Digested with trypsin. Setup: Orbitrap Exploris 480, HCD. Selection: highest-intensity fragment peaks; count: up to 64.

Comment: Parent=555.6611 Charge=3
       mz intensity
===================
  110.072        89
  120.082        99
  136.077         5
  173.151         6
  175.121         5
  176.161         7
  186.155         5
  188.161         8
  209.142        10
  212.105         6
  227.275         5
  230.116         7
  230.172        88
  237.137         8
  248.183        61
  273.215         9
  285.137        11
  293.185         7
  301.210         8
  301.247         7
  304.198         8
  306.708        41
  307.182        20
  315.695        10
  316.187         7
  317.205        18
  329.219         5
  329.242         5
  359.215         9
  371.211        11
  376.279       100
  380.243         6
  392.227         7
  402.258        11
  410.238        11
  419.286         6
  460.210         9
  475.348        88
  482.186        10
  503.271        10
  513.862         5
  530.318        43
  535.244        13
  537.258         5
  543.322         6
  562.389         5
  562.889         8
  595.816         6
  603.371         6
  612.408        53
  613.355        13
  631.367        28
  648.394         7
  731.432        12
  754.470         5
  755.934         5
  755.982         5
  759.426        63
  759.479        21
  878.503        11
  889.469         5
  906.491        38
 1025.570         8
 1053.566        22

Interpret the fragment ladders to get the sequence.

The 3+ precursor at m/z 555.6611 corresponds to a neutral mass of 1663.961 Da.

y-ion series, C-terminus onward, starting at 19.018 (water plus a proton):
y1 376.279: +357.261 = K(+229.16)
y2 475.348: +99.069 = V
y3 612.408: +137.060 = H
y4 759.479: +147.071 = F
The whole peptide (MH+) lies 905.49 above the last y ion, matching a stretch of undetermined residues

Reading from the N-terminal end, the b series starts at a proton (1.007):
b1 301.210: +300.203 = A with the terminal +229.16
b2 402.258: +101.048 = T
b3 530.318: +128.060 = Q
b4 631.367: +101.049 = T
b5 759.426: +128.059 = Q
b6 906.491: +147.065 = F
b7 1053.566: +147.075 = F
Subtract the last b ion from the whole peptide (MH+, less water): 593.39 = a stretch of undetermined residues

For the matched peptide, (+229.16)-ATQTQFFHVK(+229.16), the calculated mass is 1663.945 Da.

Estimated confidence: firm, 99%
Fragment annotation: 110.072 [imm. H] | 120.082 [imm. F] | 209.142 [int(HV-CO)] | 212.105 [int(TQ-H2O)] | 230.116 [int(TQ)] | 230.172 [intact tag] | 237.137 [int(HV)] | 273.215 [a1] | 285.137 [int(FH)] | 301.210 [b1] | 306.708 [y3²⁺] | 376.279 [y1] | 380.243 [y4²⁺] | 402.258 [b2] | 475.348 [y2] | 530.318 [b3] | 595.816 [b8²⁺] | 603.371 [a4] | 612.408 [y3] | 613.355 [b4-H2O] | 631.367 [b4] | 731.432 [a5] | 759.426 [b5] | 759.479 [y4] | 878.503 [a6] | 889.469 [b6-NH3] | 906.491 [b6] | 1025.570 [a7] | 1053.566 [b7]